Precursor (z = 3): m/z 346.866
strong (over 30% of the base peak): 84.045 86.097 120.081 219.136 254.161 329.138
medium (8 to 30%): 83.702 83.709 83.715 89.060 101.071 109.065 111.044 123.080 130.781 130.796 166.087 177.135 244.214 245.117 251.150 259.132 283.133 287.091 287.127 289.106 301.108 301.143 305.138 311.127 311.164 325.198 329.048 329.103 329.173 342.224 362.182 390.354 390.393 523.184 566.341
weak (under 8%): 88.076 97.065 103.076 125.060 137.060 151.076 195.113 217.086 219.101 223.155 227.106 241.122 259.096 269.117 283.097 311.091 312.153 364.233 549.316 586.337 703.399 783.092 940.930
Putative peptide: RPAQLHIGF (firm)
Chemical formula: C48H75N15O11; Calculated monoisotopic mass: 1037.5770 Da; Share of listed intensity explained: 33%; Bond coverage: 6 of 8; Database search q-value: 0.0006; Taxon: Homo sapiens; Stretches of unproven order: R1-P2, I7-G8
Assigned peaks: 166.087 [y1]; 586.337 [y5]; 254.161 [b2]; 325.198 [b3]; 566.341 [b5]; 703.399 [b6]; 549.316 [b5-NH3]; 364.233 [LHI internal]; 84.045 [Imm-Q-NH3]; 86.097 [Imm-L/I]; 101.071 [Imm-Q]; 120.081 [Imm-F]

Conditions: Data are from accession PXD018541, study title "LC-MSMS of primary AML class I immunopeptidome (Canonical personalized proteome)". Organism: Homo sapiens. Experimental condition: material: leukemic blasts; clinical group: acute myeloid leukemia; extract: MHC class I peptides. The workflow contained no protease digestion step. The instrument used was Q Exactive HF.